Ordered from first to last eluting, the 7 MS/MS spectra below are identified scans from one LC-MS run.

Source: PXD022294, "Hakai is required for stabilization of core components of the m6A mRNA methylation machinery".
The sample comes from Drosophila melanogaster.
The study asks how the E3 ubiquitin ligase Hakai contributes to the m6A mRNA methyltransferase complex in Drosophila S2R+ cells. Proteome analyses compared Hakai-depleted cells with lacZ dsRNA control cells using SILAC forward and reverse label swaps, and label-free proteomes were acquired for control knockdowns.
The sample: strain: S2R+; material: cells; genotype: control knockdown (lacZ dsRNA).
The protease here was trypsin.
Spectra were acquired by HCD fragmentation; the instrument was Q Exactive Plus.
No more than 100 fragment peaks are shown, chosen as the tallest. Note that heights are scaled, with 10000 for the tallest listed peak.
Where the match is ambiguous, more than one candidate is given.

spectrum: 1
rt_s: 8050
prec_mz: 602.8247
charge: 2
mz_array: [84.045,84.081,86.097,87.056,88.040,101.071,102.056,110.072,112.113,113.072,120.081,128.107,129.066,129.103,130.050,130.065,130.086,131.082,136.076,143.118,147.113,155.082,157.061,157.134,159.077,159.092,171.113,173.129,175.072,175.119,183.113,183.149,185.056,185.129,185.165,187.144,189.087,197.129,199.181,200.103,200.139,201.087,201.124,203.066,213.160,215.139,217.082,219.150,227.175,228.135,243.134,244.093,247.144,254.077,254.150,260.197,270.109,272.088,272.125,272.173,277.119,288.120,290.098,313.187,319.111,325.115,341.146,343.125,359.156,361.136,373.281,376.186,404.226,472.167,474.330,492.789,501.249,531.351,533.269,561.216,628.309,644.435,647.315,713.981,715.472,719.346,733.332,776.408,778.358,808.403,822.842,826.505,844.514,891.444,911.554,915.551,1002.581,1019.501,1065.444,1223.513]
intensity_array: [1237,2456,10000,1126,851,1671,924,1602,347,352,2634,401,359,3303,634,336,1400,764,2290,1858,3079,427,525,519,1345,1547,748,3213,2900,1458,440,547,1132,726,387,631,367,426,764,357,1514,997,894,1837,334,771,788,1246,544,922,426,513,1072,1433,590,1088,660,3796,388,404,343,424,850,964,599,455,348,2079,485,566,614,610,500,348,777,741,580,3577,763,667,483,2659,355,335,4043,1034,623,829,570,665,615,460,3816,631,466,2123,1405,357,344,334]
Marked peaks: y1 (147.113), y2 (260.197), y3 (373.281), y4 (474.330), y5 (531.351), y6 (644.435), y7 (715.472), y8 (844.514), y9 (915.551), y10 (1002.581), b2 (203.066), b3 (290.098), b4 (361.136), b6 (561.216), y1-18 (129.103), y1-17 (130.086), y8-18 (826.505), y10-18(2+) (492.789), b2-18 (185.056), b3-18 (272.088), b4-18 (343.125), b5-18 (472.167), a1 (88.040), a2 (175.072), internal-SA-28 (131.082), internal-LG-28 (143.118), internal-AL-28 (157.134), internal-SA (159.077), internal-LG (171.113), internal-AL (185.129), internal-TL-28 (187.144), internal-TL-18 (197.129), internal-LI-28 (199.181), internal-AE (201.087), internal-TL (215.139), internal-LI (227.175), internal-SAE-18 (270.109), internal-AEA (272.125), internal-SAE (288.120), internal-SAEA (359.156), imm(E-18) (84.045), imm(K-17) (84.081), imm(L/I) (86.097), imm(E) (102.056)
Candidate sequences:
#1 DSSAEALGTLIK | 99%
Calculated monoisotopic mass: 1203.6347 Da | Precursor mass error: +0.1 ppm

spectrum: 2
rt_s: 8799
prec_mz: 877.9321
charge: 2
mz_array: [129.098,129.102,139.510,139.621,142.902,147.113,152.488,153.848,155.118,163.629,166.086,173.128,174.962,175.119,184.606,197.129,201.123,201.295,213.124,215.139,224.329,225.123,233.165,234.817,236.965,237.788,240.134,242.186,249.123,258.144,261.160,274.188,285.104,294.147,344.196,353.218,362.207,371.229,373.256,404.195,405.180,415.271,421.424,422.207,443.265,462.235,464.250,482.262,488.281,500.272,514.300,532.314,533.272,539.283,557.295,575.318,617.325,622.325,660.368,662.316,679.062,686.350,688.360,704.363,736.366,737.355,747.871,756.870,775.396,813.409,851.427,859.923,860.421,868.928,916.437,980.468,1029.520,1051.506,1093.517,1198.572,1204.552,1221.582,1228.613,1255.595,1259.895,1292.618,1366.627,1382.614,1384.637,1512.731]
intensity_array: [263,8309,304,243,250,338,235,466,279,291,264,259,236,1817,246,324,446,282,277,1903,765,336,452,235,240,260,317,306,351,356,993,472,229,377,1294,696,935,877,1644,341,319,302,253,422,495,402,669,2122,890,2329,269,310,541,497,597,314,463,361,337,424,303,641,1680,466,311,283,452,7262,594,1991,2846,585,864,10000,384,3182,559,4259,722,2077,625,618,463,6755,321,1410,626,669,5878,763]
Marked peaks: y1 (175.119), y2 (274.188), y3 (373.256), y4 (488.281), y5 (617.325), y6 (688.360), y7 (851.427), y8 (980.468), y9 (1051.506), y10 (1198.572), y11 (1255.595), y12 (1384.637), y13 (1512.731), y13(2+) (756.870), y14(2+) (813.409), b3 (371.229), b4 (500.272), b5 (557.295), b6 (704.363), b7 (775.396), b12 (1382.614), y12-18 (1366.627), y13-18(2+) (747.871), b2-18 (225.123), b3-18 (353.218), b4-18 (482.262), b5-18 (539.283), b6-18 (686.350), a2 (215.139), parent-18(2+) (868.928), internal-KE-18 (240.134), internal-LK (242.186), internal-KE (258.144), internal-EGFA (405.180), internal-KEGF (462.235)
Candidate sequences:
#1 ELKEGFAEYAEDVVR | 99%
Calculated monoisotopic mass: 1753.8523 Da | Precursor mass error: -1.5 ppm

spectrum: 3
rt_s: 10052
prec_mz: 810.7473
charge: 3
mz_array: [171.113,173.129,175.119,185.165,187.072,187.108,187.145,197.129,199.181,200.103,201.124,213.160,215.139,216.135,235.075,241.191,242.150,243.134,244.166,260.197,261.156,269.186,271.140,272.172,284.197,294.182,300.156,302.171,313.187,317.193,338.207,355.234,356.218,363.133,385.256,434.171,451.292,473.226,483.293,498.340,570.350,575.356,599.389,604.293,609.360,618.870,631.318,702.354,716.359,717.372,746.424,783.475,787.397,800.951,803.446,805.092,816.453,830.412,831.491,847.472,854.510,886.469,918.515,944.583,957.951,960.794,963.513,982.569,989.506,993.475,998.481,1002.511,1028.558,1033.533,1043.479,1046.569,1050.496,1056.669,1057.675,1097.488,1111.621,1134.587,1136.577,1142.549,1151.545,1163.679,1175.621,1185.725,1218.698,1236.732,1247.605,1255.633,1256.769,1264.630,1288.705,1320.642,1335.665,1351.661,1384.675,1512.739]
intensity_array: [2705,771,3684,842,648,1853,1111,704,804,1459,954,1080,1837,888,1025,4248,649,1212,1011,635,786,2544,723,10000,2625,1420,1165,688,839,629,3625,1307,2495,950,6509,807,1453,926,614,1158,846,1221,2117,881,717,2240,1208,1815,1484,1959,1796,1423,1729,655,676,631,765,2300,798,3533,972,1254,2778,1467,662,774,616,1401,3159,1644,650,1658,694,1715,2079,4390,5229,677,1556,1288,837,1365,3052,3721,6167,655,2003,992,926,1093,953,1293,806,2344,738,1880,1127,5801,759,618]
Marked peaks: y1 (175.119), y2 (272.172), y3 (385.256), y4 (498.340), y5 (599.389), y6 (746.424), y7 (847.472), y8 (918.515), y10 (1046.569), y11 (1175.621), y12 (1288.705), b2 (216.135), b10 (1043.479), b11 (1142.549), b12 (1255.633), b13 (1384.675), b15 (1512.739), y7-64 (783.475), y8-64 (854.510), y10-64 (982.569), y10-18 (1028.558), b19-18(2+) (957.951), internal-GAA (200.103), internal-AVL (284.197), internal-LEG (300.156)
Candidate sequences:
#1 SKFYGNSTSAVLEGAATM(+15.99)TLLPR | 99%
Calculated monoisotopic mass: 2429.2261 Da | Precursor mass error: -2.5 ppm
Likely co-fragmented peptide: SVLGEGNFVLDVENK (2+), giving b2 (187.108), y2 (261.156), y5 (604.293), y8 (963.513), y10 (1134.587), y12 (1320.642)

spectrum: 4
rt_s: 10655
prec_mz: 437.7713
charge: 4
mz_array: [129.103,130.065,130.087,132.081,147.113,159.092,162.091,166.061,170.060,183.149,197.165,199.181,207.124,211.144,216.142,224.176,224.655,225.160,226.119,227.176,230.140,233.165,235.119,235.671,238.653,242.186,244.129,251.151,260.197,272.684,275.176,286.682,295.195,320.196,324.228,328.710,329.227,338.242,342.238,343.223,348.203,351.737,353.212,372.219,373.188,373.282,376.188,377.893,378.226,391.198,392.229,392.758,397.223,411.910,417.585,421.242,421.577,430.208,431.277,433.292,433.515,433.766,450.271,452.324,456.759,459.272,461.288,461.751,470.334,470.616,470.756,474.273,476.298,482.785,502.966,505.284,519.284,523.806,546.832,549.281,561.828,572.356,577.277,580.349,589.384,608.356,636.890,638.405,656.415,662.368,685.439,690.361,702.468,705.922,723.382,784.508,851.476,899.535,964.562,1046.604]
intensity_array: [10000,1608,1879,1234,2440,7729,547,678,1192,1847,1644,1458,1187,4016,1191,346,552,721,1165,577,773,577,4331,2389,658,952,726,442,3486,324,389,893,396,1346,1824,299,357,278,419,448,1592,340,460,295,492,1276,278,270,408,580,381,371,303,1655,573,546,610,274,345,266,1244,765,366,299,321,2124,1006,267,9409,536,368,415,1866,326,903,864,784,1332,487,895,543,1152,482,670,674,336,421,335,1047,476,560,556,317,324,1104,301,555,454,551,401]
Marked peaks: y1 (147.113), y2 (260.197), y3 (373.282), y4 (470.334), y4(2+) (235.671), y5 (656.415), y5(2+) (328.710), y6 (784.508), y6(2+) (392.758), y7 (899.535), y7(2+) (450.271), y8 (1046.604), y8(2+) (523.806), y9(2+) (580.349), y10(2+) (636.890), y11(3+) (470.616), y11(4+) (353.212), y12(3+) (502.966), b2 (242.186), b4 (476.298), b4(2+) (238.653), b5 (589.384), b5(2+) (295.195), b6 (702.468), b6(2+) (351.737), b8 (964.562), b8(2+) (482.785), b9(2+) (546.832), b11(3+) (459.272), y1-18 (129.103), y1-17 (130.087), y4-18 (452.324), y5-17(2+) (320.196), b2-18 (224.176), b2-17 (225.160), b4-17(2+) (230.140), b5-17 (572.356), b5-17(2+) (286.682), b6-17 (685.439), b6-17(2+) (343.223), b8-17(2+) (474.273), parent-17(4+) (433.515), internal-LP-28 (183.149), internal-LI-28 (199.181), internal-PH-28 (207.124), internal-LP (211.144), internal-LI (227.176), internal-PH (235.119), internal-DK (244.129), internal-HL (251.151), internal-PLL (324.228), internal-LPH (348.203), internal-IFD (376.188), internal-FDK (391.198), internal-WPL (397.223), internal-DKW (430.208), internal-LPHL (461.288), internal-FDKW (577.277), internal-PHLIF (608.356), internal-PHLIFD (723.382), imm(W) (159.092), parent-17(4+) isotope (433.766)
Candidate sequences:
#1 KLPHLIFDKWPLLK | 99%
Calculated monoisotopic mass: 1747.0549 Da | Precursor mass error: +0.7 ppm

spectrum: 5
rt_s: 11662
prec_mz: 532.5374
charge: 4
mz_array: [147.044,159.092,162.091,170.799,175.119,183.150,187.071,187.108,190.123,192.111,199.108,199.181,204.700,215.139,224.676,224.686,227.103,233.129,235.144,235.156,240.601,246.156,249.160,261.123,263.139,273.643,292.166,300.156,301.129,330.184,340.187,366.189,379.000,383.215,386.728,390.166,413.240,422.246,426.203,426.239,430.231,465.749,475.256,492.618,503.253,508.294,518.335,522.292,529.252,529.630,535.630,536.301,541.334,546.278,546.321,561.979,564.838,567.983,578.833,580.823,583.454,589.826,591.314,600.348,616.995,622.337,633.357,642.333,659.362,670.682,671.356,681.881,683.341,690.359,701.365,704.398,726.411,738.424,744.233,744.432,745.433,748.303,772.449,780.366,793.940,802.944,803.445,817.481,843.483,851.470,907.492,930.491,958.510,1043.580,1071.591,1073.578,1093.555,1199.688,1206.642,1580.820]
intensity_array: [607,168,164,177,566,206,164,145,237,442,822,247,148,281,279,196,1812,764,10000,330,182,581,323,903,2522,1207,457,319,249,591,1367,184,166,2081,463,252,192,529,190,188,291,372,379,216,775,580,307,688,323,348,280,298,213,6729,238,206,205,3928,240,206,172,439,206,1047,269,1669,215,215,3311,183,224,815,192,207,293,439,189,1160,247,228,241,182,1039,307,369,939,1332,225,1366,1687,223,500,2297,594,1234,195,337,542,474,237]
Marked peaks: y1 (175.119), y2 (246.156), y3 (383.215), y3(2+) (192.111), y4 (546.278), y4(2+) (273.643), y5 (659.362), y5(2+) (330.184), y6 (772.449), y6(2+) (386.728), y7 (843.483), y7(2+) (422.246), y8 (958.510), y9 (1071.591), y9(2+) (536.301), y10 (1199.688), y10(2+) (600.348), y11(2+) (681.881), y12(2+) (738.424), y12(3+) (492.618), y13(2+) (802.944), y13(3+) (535.630), y14(2+) (851.470), y14(3+) (567.983), y14(4+) (426.239), y15(3+) (622.337), b2 (263.139), b3 (426.203), y3-17 (366.189), y4-17 (529.252), y5-17 (642.333), y13-18(2+) (793.940), a2 (235.144), internal-DA (187.071), internal-PE-28 (199.108), internal-PE (227.103), internal-YP-28 (233.129), internal-YP (261.123), internal-YK (292.166), internal-IDA (300.156), internal-YH (301.129), internal-PEL (340.187), internal-YPE (390.166), internal-IDAL (413.240), internal-YPEL (503.253), internal-LYKI (518.335), internal-PELYKI (744.432), y13(2+) isotope (803.445)
Candidate sequences:
#1 YVYPELYKIDALIYHAR | 99%
Calculated monoisotopic mass: 2126.1201 Da | Precursor mass error: +0.2 ppm

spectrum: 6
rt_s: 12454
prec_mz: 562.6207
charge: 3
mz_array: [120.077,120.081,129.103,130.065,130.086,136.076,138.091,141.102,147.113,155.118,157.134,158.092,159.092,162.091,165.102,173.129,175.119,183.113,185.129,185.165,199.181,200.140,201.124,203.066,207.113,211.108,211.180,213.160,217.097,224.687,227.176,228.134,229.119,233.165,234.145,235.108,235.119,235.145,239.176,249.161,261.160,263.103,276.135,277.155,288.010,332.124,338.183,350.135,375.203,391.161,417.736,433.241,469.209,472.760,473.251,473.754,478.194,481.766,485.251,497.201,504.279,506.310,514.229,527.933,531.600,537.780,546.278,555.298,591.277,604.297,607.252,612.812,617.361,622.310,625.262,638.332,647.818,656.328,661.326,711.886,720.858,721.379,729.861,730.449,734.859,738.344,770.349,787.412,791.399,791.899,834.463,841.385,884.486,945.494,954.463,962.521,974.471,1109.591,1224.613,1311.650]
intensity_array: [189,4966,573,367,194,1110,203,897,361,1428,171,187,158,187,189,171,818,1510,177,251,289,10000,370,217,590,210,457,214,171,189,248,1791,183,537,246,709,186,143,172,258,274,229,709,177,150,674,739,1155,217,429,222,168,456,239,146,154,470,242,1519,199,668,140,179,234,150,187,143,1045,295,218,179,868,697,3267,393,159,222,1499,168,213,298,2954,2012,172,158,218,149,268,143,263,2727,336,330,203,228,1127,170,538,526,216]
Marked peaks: y1 (175.119), y2 (338.183), y3 (485.251), y4 (622.310), y5 (721.379), y6 (834.463), y6(2+) (417.736), y7 (962.521), y7(2+) (481.766), y8 (1109.591), y8(2+) (555.298), y9 (1224.613), y9(2+) (612.812), y10 (1311.650), y10(2+) (656.328), y11(2+) (729.861), b2 (228.134), b3 (375.203), y1-17 (158.092), y7-17 (945.494), y7-17(2+) (473.251), y9-17(2+) (604.297), y10-17(2+) (647.818), y11-18(2+) (720.858), b2-17 (211.108), a2 (200.140), internal-IV-28 (185.165), internal-SD (203.066), internal-FS-28 (207.113), internal-IV (213.160), internal-FS-18 (217.097), internal-IF-28 (233.165), internal-FS (235.108), internal-IF (261.160), internal-DF (263.103), internal-FQ (276.135), internal-FSD-18 (332.124), internal-FSD (350.135), internal-DFQ (391.161), internal-SDFQ (478.194), internal-FSDF (497.201), imm(F) (120.081), imm(Y) (136.076), y7-17(2+) isotope (473.754)
Candidate sequences:
#1 NIFSDFQIVHFYR | 99%
Calculated monoisotopic mass: 1684.8362 Da | Precursor mass error: +2.4 ppm

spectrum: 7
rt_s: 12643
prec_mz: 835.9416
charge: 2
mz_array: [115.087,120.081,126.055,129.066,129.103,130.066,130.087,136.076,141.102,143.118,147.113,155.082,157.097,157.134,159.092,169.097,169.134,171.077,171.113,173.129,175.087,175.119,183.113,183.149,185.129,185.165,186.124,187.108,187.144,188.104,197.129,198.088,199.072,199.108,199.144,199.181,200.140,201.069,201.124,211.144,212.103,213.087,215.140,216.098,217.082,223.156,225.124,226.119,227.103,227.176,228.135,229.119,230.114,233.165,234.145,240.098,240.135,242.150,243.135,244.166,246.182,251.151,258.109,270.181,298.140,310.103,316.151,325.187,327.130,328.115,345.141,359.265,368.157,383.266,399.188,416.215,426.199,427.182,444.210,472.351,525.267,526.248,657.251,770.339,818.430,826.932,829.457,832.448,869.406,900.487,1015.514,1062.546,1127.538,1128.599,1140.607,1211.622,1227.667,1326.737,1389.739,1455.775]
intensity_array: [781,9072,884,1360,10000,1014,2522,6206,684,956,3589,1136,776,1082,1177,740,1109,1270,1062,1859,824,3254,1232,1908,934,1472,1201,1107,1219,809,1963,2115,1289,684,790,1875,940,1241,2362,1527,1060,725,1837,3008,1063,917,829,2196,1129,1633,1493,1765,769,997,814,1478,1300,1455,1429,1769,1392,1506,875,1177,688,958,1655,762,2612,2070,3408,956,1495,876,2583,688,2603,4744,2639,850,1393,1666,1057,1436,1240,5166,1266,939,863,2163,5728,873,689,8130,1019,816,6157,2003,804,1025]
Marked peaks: y1 (147.113), y2 (246.182), y3 (359.265), y4 (472.351), y6 (829.457), y7 (900.487), y8 (1015.514), y9 (1128.599), y10 (1227.667), y11 (1326.737), y12 (1455.775), b2 (216.098), b3 (345.141), b4 (444.210), y1-18 (129.103), y1-17 (130.087), b2-18 (198.088), b2-17 (199.072), b3-18 (327.130), b3-17 (328.115), b4-18 (426.199), b4-17 (427.182), b5-18 (525.267), b5-17 (526.248), a2 (188.104), a4 (416.215), parent-18(2+) (826.932), internal-SEV-18 (298.140), internal-SEV (316.151)
Candidate sequences:
#1 QSEVVIDAC(+125.05)ELLVK | 90%
Calculated monoisotopic mass: 1669.8597 Da | Precursor mass error: +5.4 ppm